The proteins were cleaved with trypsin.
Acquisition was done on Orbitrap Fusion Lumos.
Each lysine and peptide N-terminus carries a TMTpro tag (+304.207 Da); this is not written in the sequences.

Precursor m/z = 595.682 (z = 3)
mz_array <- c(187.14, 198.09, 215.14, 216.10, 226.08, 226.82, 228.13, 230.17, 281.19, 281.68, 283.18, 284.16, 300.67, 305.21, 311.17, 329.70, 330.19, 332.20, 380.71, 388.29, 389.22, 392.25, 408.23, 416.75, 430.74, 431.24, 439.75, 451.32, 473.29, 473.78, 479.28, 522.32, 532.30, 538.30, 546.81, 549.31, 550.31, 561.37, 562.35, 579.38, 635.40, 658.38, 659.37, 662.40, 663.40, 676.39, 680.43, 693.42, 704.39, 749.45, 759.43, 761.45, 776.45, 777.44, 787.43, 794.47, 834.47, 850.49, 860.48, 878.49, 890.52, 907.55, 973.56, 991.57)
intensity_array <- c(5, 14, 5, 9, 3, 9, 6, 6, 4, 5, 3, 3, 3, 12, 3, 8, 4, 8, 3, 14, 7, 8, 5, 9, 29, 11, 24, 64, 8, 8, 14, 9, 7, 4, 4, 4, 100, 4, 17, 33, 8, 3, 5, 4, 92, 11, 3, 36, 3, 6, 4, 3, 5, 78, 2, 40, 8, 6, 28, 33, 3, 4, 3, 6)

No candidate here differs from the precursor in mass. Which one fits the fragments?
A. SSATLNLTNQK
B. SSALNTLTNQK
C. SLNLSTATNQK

Best fit: B

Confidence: 99%
Peaks accounted for: 451.32 -> y1 | 579.38 -> y2 | 693.42 -> y3 | 794.47 -> y4 | 907.55 -> y5 | 392.25 -> b1 | 479.28 -> b2 | 550.31 -> b3 | 663.40 -> b4 | 777.44 -> b5 | 878.49 -> b6 | 991.57 -> b7 | 561.37 -> y2-H2O | 562.35 -> y2-NH3 | 281.68 -> y2-NH3²⁺ | 676.39 -> y3-NH3 | 389.22 -> y4-NH3²⁺ | 890.52 -> y5-NH3 | 532.30 -> b3-H2O | 759.43 -> b5-H2O | 860.48 -> b6-H2O | 973.56 -> b7-H2O | 522.32 -> a3 | 635.40 -> a4 | 749.45 -> a5 | 850.49 -> a6 | 187.14 -> int(TL-CO) | 198.09 -> int(NT-H2O) | 215.14 -> int(TL) | 216.10 -> int(NT) | 228.13 -> int(LN) | 305.21 -> tag ion